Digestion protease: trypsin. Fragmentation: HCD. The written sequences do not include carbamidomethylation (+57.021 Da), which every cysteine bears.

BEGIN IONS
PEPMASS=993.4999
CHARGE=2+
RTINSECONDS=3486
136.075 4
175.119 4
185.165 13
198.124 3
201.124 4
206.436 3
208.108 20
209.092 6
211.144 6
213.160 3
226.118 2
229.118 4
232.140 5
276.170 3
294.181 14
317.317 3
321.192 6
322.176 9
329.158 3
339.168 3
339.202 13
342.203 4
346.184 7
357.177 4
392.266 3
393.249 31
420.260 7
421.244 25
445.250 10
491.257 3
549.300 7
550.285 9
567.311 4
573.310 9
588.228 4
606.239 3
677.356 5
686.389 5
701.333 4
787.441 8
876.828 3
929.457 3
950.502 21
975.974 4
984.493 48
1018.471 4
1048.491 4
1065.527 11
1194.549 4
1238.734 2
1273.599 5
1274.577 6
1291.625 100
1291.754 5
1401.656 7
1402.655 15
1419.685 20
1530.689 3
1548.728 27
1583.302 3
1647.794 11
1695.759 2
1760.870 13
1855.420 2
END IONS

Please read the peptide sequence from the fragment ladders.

The precursor is at m/z 993.4999, its charge is 2+, and its neutral mass is 1984.985 Da.

Stepping through the y ions from the C-terminus, beginning from water plus a proton (19.018):
y1 175.119: +156.101 = R
y2 232.140: +57.021 = G
y3 346.184: +114.044 = N
y4 445.250: +99.066 = V
y5 573.310: +128.060 = Q
y6 686.389: +113.079 = L/I
y7 787.441: +101.052 = T
y8 950.502: +163.061 = Y
y9 1065.527: +115.025 = D
y11 1291.625: +226.098 = possibly E + P
y12 1419.685: +128.060 = Q
y13 1548.728: +129.043 = E
y14 1647.794: +99.066 = V
y15 1760.870: +113.076 = L/I
MH+ exceeds the last y ion by 225.12, corresponding to possibly P + Q

b series from the N-terminal end, starting value H+ (1.007):
b2 226.118: +225.111 = possibly P + Q
b3 339.202: +113.084 = L/I
b5 567.311: +228.109 = possibly D + L/I, or E + V, or M + P

That gives <gap 225.111>LVEQ<gap 226.098>DYTLQVNGR; these steps do not settle the rest. Mass does not tell L from I, so L stands for either.

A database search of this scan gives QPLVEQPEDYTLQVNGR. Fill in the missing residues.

The gap of 225.111 is QP, calculated 225.111.
The gap of 226.098 is PE, calculated 226.095.
Total: 1984.985 Da calculated, 1984.985 Da from the precursor.

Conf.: almost certain, 99%
Assignments: 175.119 [y1], 232.140 [y2], 346.184 [y3], 445.250 [y4], 573.310 [y5], 686.389 [y6], 787.441 [y7], 950.502 [y8], 1065.527 [y9], 1291.625 [y11], 1419.685 [y12], 1548.728 [y13], 1647.794 [y14], 1760.870 [y15], 226.118 [b2], 339.202 [b3], 567.311 [b5], 329.158 [y3-17], 1402.655 [y12-17], 701.333 [y12-18(2+)], 208.108 [b2-18], 209.092 [b2-17], 321.192 [b3-18], 322.176 [b3-17], 420.260 [b4-18], 421.244 [b4-17], 549.300 [b5-18], 550.285 [b5-17], 677.356 [b6-18], 1018.471 [b9-18], 198.124 [a2], 984.493 [parent-18(2+)], 185.165 [internal LV-28], 201.124 [internal VE-28], 211.144 [internal PL], 213.160 [internal LV], 229.118 [internal VE], 339.168 [internal VEQ-18], 342.203 [internal LVE], 357.177 [internal VEQ], 606.239 [internal PEDYT], 136.075 [Y immonium]